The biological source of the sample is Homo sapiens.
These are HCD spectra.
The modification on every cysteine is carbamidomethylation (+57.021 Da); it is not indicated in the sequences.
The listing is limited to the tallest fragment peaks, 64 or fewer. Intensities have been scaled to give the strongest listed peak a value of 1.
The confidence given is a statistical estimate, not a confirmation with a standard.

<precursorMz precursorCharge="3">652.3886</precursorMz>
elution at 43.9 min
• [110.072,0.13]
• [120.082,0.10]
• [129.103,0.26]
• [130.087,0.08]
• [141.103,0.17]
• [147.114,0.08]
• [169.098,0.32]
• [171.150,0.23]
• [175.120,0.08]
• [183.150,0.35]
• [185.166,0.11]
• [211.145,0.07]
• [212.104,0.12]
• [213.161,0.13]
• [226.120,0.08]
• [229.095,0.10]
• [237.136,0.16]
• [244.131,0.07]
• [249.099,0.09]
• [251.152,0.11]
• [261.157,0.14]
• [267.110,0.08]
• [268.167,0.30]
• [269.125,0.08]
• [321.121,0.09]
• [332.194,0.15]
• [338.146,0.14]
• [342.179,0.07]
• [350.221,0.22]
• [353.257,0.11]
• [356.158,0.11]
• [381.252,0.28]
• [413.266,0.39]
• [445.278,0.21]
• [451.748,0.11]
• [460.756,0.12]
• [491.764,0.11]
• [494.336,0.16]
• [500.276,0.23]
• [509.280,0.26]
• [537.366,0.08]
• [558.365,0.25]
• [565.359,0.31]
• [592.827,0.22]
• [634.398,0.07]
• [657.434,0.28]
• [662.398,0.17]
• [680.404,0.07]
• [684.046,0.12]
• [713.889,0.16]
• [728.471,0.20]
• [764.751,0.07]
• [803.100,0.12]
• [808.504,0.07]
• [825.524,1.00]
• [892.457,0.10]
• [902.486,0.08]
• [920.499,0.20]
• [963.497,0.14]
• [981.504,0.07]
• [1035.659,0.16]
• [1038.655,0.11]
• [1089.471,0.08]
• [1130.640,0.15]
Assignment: SKVHLPNGSPIPAVLLANK
Probability correct: 99%
Theoretical neutral mass: 1954.1364 Da
Precursor mass error: +3.9 ppm
Backbone bonds with an ion: 11 of 18
Source protein: Ras-related protein Rab-32 (RAB32, Q13637)
Species: Homo sapiens
Precursor neutral mass: 1954.144 Da
Stretches of unproven order: S1-P6, N7-S9
What each peak is: 110.072: immonium H | 129.103: y(1)-H2O | 130.087: y(1)-NH3 | 141.103: internal-PA-CO | 147.114: y(1) | 169.098: internal-PA | 183.150: internal-LP-CO | 185.166: internal-VL-CO | 211.145: internal-LP | 212.104: internal-PN | 213.161: internal-VL | 237.136: internal-VH | 244.131: y(2)-NH3 | 251.152: internal-HL | 261.157: y(2) | 268.167: internal-PAV | 269.125: internal-PNG | 332.194: y(3) | 350.221: internal-VHL | 356.158: internal-PNGS | 381.252: internal-IPAV | 413.266: y(8)(2+) | 445.278: y(4) | 451.748: b(9)-H2O(2+) | 460.756: b(9)(2+) | 494.336: internal-PAVLL | 500.276: b(10)-H2O(2+) | 509.280: b(10)(2+) | 558.365: y(5) | 657.434: y(6) | 662.398: b(6) | 728.471: y(7) | 808.504: y(8)-NH3 | 825.524: y(8) | 902.486: b(9)-H2O | 920.499: b(9) | 1035.659: y(10) | 1130.640: b(11)